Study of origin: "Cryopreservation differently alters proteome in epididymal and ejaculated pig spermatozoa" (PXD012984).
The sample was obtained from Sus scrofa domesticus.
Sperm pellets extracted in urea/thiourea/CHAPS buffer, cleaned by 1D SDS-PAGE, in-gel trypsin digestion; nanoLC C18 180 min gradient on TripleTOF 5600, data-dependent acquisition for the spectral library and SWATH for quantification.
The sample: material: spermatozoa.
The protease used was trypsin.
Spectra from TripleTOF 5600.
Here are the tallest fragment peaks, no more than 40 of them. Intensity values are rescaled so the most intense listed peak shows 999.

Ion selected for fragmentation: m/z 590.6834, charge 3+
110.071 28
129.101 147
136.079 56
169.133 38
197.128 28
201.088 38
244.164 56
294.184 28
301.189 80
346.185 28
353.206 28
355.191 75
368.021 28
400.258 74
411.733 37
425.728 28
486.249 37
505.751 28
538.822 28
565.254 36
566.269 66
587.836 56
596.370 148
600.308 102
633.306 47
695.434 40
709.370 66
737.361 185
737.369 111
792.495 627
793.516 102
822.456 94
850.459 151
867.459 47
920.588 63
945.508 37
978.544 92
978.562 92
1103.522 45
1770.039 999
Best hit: LRNESHLKPVPVVGPK, 0.99
Chemical formula: C80H136N24O21
Theoretical neutral mass: 1769.0312 Da
Error: -1.6 ppm
Share of listed intensity explained: 74%
Cleavages seen: 9 of 15
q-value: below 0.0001
Precursor neutral mass: 1769.028 Da
Order not fixed by the main ion series: L1-S5, P11-V12, P15-K16
Labelled peaks:
1770.039 precursor
792.495 y8
850.459 b7
596.370 y6
129.101 y1-H2O
737.369 b6
600.308 b5
822.456 a7
978.544 b8
301.189 y3
400.258 y4
709.370 a6
920.588 y9
244.164 y2
587.836 b10++
695.434 y7
169.133 PV-CO internal
110.071 H immonium
197.128 PV internal
425.728 b7++